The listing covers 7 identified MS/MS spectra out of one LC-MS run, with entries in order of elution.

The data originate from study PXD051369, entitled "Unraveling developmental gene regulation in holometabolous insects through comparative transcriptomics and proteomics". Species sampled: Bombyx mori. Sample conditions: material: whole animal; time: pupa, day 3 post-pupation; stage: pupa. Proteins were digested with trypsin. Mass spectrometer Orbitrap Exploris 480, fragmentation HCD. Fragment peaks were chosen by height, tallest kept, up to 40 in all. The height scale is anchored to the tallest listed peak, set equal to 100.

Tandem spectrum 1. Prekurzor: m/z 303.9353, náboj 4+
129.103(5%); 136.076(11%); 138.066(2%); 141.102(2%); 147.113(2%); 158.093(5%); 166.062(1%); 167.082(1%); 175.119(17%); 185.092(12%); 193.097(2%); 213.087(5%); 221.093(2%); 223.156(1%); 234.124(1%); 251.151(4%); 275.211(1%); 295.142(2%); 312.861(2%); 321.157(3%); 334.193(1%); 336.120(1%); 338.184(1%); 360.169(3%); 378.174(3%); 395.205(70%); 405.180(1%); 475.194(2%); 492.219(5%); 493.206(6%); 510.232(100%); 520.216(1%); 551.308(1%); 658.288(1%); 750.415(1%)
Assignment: VIHLTNLM(ox)KK [highly likely]
PTMs: oxidation on M8
Share of listed intensity explained: 4%
Bonds covered: 4 of 9
Interpreted peaks: 129.103 y1-H2O; 147.113 y1; 275.211 y2; 334.193 y8^3; 750.415 y6

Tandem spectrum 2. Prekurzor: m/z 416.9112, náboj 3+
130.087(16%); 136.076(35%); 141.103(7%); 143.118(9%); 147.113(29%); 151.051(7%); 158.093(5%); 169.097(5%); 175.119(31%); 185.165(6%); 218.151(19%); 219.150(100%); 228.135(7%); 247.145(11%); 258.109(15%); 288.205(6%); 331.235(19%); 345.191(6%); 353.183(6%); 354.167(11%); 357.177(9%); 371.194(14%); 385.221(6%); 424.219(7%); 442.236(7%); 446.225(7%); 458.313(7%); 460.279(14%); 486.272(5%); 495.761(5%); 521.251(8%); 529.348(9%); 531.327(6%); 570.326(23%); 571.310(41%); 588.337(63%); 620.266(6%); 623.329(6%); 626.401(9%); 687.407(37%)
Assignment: RLDTHPALIGR [highly likely]
PTMs: none
Share of listed intensity explained: 12%
Bonds covered: 6 of 10
Interpreted peaks: 158.093 y1-NH3; 175.119 y1; 385.221 b3; 458.313 y4; 486.272 b4; 529.348 y5; 623.329 b5; 626.401 y6

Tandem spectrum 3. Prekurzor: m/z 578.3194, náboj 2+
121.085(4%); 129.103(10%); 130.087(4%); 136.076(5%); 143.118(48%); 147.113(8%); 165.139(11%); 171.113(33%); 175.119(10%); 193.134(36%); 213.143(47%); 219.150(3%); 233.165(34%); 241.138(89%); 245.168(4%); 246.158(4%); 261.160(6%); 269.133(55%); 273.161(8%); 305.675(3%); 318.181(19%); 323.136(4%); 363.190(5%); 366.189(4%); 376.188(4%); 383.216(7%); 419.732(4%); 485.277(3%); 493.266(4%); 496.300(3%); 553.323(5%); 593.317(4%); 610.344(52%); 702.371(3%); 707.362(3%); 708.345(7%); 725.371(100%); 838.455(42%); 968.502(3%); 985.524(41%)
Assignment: AVFIDGGIHAR [almost certain]
PTMs: none
Share of listed intensity explained: 60%
Bonds covered: 9 of 10
Interpreted peaks: 143.118 a2; 171.113 b2; 175.119 y1; 233.165 int FI-CO; 246.158 y2; 261.160 int FI; 305.675 y6^2; 318.181 b3; 363.190 y7^2; 366.189 y3-NH3; 376.188 int FID; 383.216 y3; 419.732 y8^2; 493.266 y9^2; 496.300 y4; 553.323 y5; 593.317 y6-NH3; 610.344 y6; 707.362 y7-H2O; 708.345 y7-NH3; 725.371 y7; 838.455 y8; 968.502 y9-NH3; 985.524 y9

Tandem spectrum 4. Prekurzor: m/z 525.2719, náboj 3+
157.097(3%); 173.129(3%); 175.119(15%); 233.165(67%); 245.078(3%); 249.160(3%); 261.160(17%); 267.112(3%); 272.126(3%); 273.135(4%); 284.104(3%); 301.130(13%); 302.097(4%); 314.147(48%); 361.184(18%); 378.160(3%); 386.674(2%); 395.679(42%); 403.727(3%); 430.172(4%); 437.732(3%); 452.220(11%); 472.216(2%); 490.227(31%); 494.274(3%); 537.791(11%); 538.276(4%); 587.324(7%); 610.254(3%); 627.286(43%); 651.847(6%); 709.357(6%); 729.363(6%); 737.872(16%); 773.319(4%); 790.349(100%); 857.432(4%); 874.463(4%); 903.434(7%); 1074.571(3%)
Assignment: VGDEVSISMEVRPR [almost certain]
PTMs: none
Share of listed intensity explained: 17%
Bonds covered: 8 of 13
Interpreted peaks: 157.097 b2; 175.119 y1; 272.126 b3; 437.732 y7^2; 494.274 y8^2; 537.791 y9^2; 587.324 y10^2; 651.847 y11^2; 709.357 y12^2; 729.363 y13-NH3^2; 737.872 y13^2; 857.432 y7-NH3; 874.463 y7; 1074.571 y9

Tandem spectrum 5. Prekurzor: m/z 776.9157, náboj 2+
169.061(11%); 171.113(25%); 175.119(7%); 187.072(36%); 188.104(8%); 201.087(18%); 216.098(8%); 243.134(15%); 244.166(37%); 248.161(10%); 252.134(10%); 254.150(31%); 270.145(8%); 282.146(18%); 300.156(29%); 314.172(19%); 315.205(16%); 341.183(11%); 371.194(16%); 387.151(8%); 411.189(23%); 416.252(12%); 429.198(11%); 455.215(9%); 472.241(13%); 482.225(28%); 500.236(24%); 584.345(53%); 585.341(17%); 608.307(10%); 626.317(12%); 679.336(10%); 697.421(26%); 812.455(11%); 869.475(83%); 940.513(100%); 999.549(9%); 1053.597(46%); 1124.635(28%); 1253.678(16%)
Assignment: EGIEALAGDLPATAPK [almost certain]
PTMs: none
Share of listed intensity explained: 84%
Bonds covered: 12 of 15
Interpreted peaks: 169.061 b2-H2O; 171.113 int GI; 187.072 b2; 201.087 int EA; 243.134 int IE; 244.166 y2; 252.134 int PAT-H2O; 270.145 int PAT; 282.146 b3-H2O; 300.156 b3; 314.172 int IEA; 315.205 y3; 341.183 int PATA; 371.194 int GIEA; 411.189 b4-H2O; 416.252 y4; 429.198 b4; 472.241 a5; 482.225 b5-H2O; 500.236 b5; 584.345 y6; 697.421 y7; 812.455 y8; 869.475 y9; 940.513 y10; 1053.597 y11; 1124.635 y12; 1253.678 y13

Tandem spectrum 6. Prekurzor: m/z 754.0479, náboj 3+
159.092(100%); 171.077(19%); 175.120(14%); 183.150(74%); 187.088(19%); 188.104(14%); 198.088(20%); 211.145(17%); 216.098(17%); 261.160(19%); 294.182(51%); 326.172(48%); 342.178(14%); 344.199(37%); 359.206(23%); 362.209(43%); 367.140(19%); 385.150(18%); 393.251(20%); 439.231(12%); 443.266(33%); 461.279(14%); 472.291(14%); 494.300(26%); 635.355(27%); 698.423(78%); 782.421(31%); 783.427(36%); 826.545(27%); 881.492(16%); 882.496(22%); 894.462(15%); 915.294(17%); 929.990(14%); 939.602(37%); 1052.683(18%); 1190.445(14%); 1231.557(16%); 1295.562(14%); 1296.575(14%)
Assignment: QSWADDDDFQILKPNINIK [highly likely]
PTMs: none
Share of listed intensity explained: 34%
Bonds covered: 6 of 18
Interpreted peaks: 159.092 Imm-W; 188.104 a2; 198.088 b2-H2O; 216.098 b2; 342.178 int NIN; 385.150 b3-NH3; 439.231 int PNIN; 698.423 y6; 894.462 y15^2; 929.990 y16^2; 939.602 y8; 1052.683 y9; 1190.445 b10-H2O
Probable second peptide in the scan: KYHLNAYNTPEFGNYASGVVFYLPSR [z=4] - 175.120 y1; 359.206 y3; 472.291 y4; 635.355 y5; 782.421 y6; 881.492 y7

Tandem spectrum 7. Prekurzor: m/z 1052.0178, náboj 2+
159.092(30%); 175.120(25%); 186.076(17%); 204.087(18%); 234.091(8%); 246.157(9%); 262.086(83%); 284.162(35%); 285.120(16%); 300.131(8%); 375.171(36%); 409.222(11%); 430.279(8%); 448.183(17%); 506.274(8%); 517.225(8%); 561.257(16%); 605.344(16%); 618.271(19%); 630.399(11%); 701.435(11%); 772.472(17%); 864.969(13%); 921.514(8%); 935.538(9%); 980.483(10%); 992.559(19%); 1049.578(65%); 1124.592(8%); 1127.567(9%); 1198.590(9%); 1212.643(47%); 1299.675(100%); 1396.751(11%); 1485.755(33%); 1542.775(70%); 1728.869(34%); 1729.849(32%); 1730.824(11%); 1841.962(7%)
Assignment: TC(cam)IWGWSYGGYAASLALAR [highly likely]
PTMs: carbamidomethylation on C2
Share of listed intensity explained: 71%
Bonds covered: 15 of 18
Interpreted peaks: 159.092 Imm-W; 175.120 y1; 234.091 a2; 246.157 y2; 262.086 b2; 375.171 b3; 430.279 y4; 517.225 int C(cam)IWG; 561.257 b4; 618.271 b5; 630.399 y6; 701.435 y7; 772.472 y8; 935.538 y9; 992.559 y10; 1049.578 y11; 1212.643 y12; 1299.675 y13; 1485.755 y14; 1542.775 y15; 1728.869 y16